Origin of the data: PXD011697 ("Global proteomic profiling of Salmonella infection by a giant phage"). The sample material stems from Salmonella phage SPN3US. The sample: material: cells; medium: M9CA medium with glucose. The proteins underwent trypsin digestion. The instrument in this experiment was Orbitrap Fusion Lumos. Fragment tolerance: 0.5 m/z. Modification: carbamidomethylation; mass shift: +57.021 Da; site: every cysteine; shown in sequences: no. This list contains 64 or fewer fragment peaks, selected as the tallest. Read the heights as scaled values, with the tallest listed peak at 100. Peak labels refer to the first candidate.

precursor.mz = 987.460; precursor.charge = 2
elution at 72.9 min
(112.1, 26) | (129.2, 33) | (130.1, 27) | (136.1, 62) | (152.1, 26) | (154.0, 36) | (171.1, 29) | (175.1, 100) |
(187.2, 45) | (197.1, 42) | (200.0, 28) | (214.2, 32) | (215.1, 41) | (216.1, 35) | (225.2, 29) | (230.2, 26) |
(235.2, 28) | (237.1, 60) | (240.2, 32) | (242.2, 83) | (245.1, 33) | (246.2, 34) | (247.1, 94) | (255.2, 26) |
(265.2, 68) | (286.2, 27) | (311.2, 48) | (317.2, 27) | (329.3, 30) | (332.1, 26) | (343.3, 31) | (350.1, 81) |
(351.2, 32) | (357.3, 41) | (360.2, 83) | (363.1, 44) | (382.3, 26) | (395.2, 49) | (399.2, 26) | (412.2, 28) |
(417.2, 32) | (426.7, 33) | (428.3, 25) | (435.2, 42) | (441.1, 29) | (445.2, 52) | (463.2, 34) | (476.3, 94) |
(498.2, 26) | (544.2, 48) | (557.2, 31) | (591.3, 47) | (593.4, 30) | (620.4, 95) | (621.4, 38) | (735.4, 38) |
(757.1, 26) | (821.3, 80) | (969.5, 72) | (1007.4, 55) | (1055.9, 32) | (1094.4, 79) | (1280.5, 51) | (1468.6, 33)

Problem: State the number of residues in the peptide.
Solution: It has 17 residues.

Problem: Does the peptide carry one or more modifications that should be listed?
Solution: No, nothing to report.

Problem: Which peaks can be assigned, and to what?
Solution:
- 175.1: y1 +R
- 363.1: y3 +ST
- 476.3: y4 +L
- 591.3: y5 +D
- 821.3: y7 +TE
- 1007.4: y8 +W
- 1094.4: y9 +S
- 1280.5: y11 +GE
- 1468.6: y13 +ST
- 265.2: b2 +YT
- 593.4: b5 +LQS
- 247.1: b2-H2O
- 360.2: b3-H2O
- 237.1: a2
- 350.1: a3

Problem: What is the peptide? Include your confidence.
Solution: YTLQSTGESWTEDLSTR
Reliability: near certain

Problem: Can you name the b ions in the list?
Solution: b2 and b5.

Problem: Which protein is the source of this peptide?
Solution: Uncharacterized protein (SPN3US_0170, G5DER3), residues 1093 to 1109.

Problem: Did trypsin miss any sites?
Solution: There are none.